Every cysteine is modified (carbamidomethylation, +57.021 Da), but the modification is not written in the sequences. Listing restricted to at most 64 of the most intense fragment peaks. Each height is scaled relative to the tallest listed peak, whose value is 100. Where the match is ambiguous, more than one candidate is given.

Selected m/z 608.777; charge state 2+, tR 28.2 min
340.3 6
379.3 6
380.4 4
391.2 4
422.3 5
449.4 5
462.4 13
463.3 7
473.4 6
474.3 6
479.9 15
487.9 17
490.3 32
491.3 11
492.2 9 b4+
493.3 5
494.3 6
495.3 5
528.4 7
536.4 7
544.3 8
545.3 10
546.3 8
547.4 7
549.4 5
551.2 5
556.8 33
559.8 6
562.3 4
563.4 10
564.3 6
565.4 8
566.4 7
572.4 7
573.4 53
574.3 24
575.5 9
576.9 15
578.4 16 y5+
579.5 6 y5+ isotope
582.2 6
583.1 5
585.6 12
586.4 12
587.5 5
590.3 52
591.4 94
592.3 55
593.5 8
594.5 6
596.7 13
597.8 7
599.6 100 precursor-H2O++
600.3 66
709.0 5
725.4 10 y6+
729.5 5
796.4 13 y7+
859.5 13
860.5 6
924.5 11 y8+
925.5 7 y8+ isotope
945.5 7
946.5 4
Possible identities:
  YEQAFESSQK (high, 98%)
Molecular formula: C53H77N13O20 | Calculated monoisotopic mass: 1215.5408 Da | Share of listed intensity explained: 18% | Backbone bonds with an ion: 4 of 9 | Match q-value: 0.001 | Source protein: Protein yippee-like 3 (Ypel3, P61237) | Residues: 90-99 | Stretches of unproven order: Y1-E2, E6-K10

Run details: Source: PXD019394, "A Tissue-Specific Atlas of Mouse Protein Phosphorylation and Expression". Species of origin: Mus musculus. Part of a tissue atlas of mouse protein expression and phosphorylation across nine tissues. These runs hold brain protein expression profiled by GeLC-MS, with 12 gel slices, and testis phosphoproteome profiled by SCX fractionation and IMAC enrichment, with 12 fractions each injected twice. The sample: run type: fraction series; material: brain; extract: whole proteome, in-gel tryptic digest; fraction: 12. Protease used: trypsin. The instrument in this experiment was LTQ Orbitrap; ions were fragmented by CID. Fragments were measured at unit resolution, so match them within 0.5 m/z.